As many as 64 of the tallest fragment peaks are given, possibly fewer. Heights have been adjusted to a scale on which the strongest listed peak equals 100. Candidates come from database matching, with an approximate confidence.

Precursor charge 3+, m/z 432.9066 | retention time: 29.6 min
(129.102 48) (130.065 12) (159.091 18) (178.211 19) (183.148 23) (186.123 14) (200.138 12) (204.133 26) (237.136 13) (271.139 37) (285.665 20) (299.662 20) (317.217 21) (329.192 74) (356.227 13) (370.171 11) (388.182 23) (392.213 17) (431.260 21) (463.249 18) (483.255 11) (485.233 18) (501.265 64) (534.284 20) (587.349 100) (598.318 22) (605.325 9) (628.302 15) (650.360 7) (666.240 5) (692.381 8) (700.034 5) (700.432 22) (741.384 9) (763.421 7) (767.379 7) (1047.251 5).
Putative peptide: VHVGLWAAASASK
Assignment confidence: strong, 90%
Could also be: -
Modified residues: none
Elemental formula: C59H93N17O16
Calculated mass: 1295.6986 Da
Mass error: -0.5 ppm
Cleavages seen: 5 of 12
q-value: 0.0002
Observed mass: 1295.698 Da
Order not shown by the fragments: V1-H2, V3-W6, S10-K13
Fragment assignments: y1-H2O at 129.102, imm. W at 159.091, b2 at 237.136, y4 at 392.213, y5 at 463.249, y6 at 534.284, y7 at 605.325, b6 at 692.381, b7 at 763.421
Apparently also in the isolation window: GKSDIPIGVNIGK, charge 3, m/z 433.25; its peaks: b2 at 186.123, y2 at 204.133, y3 at 317.217, b4 at 388.182, y4 at 431.260, b5 at 501.265, y6 at 587.349, b6 at 598.318, y7 at 700.432

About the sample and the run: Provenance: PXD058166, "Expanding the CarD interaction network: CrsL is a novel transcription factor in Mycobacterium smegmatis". The sample comes from Mycolicibacterium smegmatis. The sample: material: cells; genotype: wild type (untagged); time: stationary phase (24 h); medium: Middlebrook 7H9 with 0.2% glycerol and 0.05% Tween 80; extract: anti-FLAG immunoprecipitation eluate. Cleaved with trypsin. How were the spectra acquired? On Orbitrap Fusion Lumos, using HCD.